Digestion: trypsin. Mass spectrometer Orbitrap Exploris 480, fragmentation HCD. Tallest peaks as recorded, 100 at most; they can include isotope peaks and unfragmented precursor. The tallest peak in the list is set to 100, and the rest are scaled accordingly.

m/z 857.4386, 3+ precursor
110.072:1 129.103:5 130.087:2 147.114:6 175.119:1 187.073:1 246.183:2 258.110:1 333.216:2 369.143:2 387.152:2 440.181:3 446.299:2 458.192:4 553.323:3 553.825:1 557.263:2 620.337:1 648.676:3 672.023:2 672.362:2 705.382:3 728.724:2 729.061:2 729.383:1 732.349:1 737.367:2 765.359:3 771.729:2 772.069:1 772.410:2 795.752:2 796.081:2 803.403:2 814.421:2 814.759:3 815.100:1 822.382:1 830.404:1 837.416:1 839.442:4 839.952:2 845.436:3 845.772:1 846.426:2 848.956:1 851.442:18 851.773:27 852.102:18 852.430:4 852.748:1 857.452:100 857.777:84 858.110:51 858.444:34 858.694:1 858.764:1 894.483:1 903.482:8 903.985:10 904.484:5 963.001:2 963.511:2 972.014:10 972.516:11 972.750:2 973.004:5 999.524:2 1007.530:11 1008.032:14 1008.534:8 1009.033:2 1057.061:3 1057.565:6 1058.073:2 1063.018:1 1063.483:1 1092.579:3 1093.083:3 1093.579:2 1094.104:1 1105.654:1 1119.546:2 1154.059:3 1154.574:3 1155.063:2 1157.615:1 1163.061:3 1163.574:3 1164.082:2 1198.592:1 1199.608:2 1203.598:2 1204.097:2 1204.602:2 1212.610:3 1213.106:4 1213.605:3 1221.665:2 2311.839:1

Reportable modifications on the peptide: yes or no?
None.

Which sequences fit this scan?
EGAEAVAHGATGKGNDQVRFELSVK
Confidence: 99%

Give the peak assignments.
immonium H = 110.072, y1-18 = 129.103, y1-17 = 130.087, y1 = 147.114, b2 = 187.073, y2 = 246.183, b3 = 258.110, y3 = 333.216, b4-18 = 369.143, b4 = 387.152, b5-18 = 440.181, y4 = 446.299, b5 = 458.192, y9^2 = 553.323, y9^2 isotope = 553.825, b6 = 557.263, y6-17 = 705.382, a8 = 737.367, b8 = 765.359, b9 = 822.382, y15^2 = 839.442, precursor-18^3 = 851.442, precursor-18^3 isotope = 851.773, precursor-18^3 2nd isotope = 852.102, precursor-18^3 3rd isotope = 852.430, y17-18^2 = 894.483, y17^2 = 903.482, y17^2 isotope = 903.985, y17^2 2nd isotope = 904.484, y18-18^2 = 963.001, y18-18^2 isotope = 963.511, y18^2 = 972.014, y18^2 isotope = 972.516, y19^2 = 1007.530, y19^2 isotope = 1008.032, y19^2 2nd isotope = 1008.534, y19^2 3rd isotope = 1009.033, y20^2 = 1057.061, y20^2 isotope = 1057.565, y20^2 2nd isotope = 1058.073, b21^2 = 1063.018, y21^2 = 1092.579, y21^2 isotope = 1093.083, y21^2 2nd isotope = 1093.579, y9 = 1105.654, b22^2 = 1119.546, b23-18^2 = 1154.059, b23^2 = 1163.061, b24-18^2 = 1203.598, b24-18^2 isotope = 1204.097, b24-18^2 2nd isotope = 1204.602, b24^2 = 1212.610, b24^2 isotope = 1213.106, b24^2 2nd isotope = 1213.605

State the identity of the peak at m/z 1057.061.
At m/z 1057.061: y20^2, corresponding to the last 20 residues (VAHGATGKGNDQVRFELSVK), charge 2+.

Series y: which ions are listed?
y1, y2, y3, y4, y9, y15, y17, y18, y19, y20 and y21.

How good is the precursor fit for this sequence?
A theoretical m/z of 857.4368 puts the error at +2.1 ppm.

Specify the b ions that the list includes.
b2, b3, b4, b5, b6, b8, b9, b21, b22, b23 and b24.